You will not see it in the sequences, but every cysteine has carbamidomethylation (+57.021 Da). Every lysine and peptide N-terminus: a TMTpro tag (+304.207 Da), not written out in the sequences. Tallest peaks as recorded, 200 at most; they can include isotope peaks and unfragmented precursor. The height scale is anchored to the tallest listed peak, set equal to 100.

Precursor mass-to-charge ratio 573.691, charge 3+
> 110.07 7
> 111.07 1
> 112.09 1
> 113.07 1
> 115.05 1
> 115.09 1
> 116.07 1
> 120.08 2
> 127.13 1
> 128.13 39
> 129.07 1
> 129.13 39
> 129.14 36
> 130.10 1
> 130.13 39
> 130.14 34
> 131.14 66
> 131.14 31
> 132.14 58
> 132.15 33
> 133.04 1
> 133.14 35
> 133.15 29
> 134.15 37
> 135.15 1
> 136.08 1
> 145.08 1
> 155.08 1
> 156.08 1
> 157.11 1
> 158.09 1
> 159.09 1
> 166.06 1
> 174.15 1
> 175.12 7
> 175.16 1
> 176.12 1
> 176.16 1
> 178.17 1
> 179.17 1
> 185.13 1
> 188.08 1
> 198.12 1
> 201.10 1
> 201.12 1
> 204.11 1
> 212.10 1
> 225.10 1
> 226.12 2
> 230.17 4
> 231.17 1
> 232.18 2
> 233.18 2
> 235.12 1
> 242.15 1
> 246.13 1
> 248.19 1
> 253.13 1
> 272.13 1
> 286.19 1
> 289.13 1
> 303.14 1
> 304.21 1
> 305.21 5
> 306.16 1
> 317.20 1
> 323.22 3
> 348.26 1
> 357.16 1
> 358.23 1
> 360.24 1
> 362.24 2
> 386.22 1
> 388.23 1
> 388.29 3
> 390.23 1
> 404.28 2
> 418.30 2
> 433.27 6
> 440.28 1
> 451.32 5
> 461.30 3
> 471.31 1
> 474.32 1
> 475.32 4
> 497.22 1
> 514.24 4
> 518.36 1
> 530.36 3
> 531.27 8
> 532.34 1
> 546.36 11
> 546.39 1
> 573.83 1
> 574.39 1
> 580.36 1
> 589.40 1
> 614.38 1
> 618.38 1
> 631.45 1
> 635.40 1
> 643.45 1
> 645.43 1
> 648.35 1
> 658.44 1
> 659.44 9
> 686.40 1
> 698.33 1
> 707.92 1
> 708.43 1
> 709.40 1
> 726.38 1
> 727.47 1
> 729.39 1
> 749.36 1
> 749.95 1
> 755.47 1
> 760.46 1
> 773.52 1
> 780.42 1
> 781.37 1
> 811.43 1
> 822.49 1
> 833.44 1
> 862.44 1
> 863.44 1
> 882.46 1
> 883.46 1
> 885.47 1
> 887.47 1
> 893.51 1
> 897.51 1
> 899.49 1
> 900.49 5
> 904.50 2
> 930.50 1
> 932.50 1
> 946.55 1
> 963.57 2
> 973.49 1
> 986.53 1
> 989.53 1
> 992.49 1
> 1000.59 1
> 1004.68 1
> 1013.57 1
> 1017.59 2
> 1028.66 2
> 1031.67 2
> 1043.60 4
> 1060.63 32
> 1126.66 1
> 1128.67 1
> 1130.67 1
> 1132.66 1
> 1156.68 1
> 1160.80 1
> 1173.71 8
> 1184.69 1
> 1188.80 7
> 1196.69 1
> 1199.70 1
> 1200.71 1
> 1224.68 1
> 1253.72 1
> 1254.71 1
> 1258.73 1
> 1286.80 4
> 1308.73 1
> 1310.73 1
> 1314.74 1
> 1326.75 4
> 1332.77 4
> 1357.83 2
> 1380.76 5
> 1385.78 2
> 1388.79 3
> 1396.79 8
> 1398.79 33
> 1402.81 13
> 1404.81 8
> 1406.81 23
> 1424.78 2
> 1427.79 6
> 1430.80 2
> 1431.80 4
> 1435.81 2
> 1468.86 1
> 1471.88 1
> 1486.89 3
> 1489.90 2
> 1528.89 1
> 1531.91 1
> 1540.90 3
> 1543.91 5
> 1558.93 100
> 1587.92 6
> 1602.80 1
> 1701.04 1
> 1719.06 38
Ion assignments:
- 112.09: imm R-NH3
- 127.13: reporter ion
- 128.13: reporter ion
- 129.13: reporter ion
- 129.14: reporter ion
- 130.13: reporter ion
- 130.14: reporter ion
- 131.14: reporter ion
- 131.14: reporter ion
- 132.14: reporter ion
- 132.15: reporter ion
- 133.14: reporter ion
- 133.15: reporter ion
- 134.15: reporter ion
- 135.15: reporter ion
- 157.11: y1-H2O
- 158.09: y1-NH3
- 175.12: y1
- 176.12: y1 isotope
- 289.13: y2-NH3
- 305.21: whole tag
- 306.16: y2
- 357.16: int PQM
- 362.24: b1
- 433.27: b2
- 514.24: y4-NH3
- 518.36: a3
- 531.27: y4
- 546.36: b3
- 631.45: a4
- 643.45: int LPK
- 659.44: b4
- 755.47: int PKPQ
- 946.55: y5-NH3
- 963.57: y5
- 1043.60: y6-NH3
- 1060.63: y6
- 1156.68: y7-NH3
- 1160.80: a6
- 1173.71: y7
- 1188.80: b6
- 1286.80: y8
- 1357.83: y9
- 1719.06: precursor
ID: GALLPKPQMR
ID confidence: 99%
Bond coverage: 8 of 9
Precursor neutral mass: 1718.051 Da
Termini: one end was not made by the enzyme

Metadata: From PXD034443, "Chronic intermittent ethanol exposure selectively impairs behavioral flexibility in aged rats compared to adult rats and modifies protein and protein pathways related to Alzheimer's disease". The sample derives from Rattus norvegicus. Conditions of this sample: material: hippocampus; time: aged (70 weeks old at start); tmt mix: ethanol gavage and water gavage rats; fraction: 23. Peptides were generated by digestion with trypsin. What were the spectra measured on? Q Exactive HF.